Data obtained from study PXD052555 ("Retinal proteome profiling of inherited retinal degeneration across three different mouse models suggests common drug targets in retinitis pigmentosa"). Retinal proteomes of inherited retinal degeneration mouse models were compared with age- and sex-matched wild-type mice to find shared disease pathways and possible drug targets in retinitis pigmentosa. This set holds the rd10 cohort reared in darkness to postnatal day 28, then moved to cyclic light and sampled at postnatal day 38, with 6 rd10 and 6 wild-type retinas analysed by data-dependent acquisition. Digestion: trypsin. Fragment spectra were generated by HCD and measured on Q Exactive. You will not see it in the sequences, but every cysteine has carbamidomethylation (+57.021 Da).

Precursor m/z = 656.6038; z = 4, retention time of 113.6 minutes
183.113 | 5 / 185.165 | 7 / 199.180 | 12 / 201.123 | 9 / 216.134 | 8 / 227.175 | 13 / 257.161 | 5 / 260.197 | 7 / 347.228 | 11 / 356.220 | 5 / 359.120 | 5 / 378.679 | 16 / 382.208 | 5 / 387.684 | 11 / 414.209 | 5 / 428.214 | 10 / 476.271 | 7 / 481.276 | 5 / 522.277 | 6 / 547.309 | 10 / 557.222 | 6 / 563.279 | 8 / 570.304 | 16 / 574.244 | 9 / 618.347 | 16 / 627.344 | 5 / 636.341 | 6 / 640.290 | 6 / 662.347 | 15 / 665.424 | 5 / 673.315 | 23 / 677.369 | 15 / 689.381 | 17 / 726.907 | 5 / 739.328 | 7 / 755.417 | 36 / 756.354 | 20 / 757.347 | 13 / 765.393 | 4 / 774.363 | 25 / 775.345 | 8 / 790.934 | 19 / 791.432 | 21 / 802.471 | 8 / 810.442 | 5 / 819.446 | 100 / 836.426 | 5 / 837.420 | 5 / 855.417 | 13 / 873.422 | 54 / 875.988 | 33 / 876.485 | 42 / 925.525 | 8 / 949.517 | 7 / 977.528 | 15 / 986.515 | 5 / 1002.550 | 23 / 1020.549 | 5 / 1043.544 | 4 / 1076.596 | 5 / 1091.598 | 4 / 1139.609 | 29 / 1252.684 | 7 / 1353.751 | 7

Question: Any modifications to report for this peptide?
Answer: None.

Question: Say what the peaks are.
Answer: 260.197: y2 +LK; 347.228: y3 +S; 476.271: y4 +E; 547.309: y5 +A; 618.347: y6 +A; 689.381: y7 +A; 802.471: y8 +L; 1002.550: y10 +EA; 1139.609: y11 +H; 570.304: y11++; 1252.684: y12 +L; 1353.751: y13 +T; 677.369: y13++; 726.907: y14++ +V; 755.417: y15++ +G; 790.934: y16++ +A; 819.446: y17++ +G; 875.988: y18++ +I; 925.525: y19++ +V; 216.134: b2 +SK; 574.244: b5 +DDQ; 673.315: b6 +V; 774.363: b7 +T; 387.684: b7++; 873.422: b8 +V; 986.515: b9 +I; 1043.544: b10 +G; 522.277: b10++; 810.442: y17-H2O++; 557.222: b5-NH3; 756.354: b7-H2O; 757.347: b7-NH3; 378.679: b7-H2O++; 855.417: b8-H2O; 428.214: b8-H2O++; 183.113: int VT-H2O; 201.123: int VT; 359.120: int DDQ; 791.432: y16++ isotope; 876.485: y18++ isotope

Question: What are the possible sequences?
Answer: {"SKDDQVTVIGAGVTLHEALAAAESLK": 0.99}

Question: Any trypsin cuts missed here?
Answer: Number missed: 1, directly after K2.

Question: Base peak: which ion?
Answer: The ion y17++ accounts for m/z 819.446: the last 17 residues (GAGVTLHEALAAAESLK), charge 2+.

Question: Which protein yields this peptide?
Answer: Transketolase (Tkt, P40142), residues 498 to 523.

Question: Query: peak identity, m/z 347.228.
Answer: m/z 347.228 corresponds to y3, i.e. the last 3 residues (SLK), charge 1+.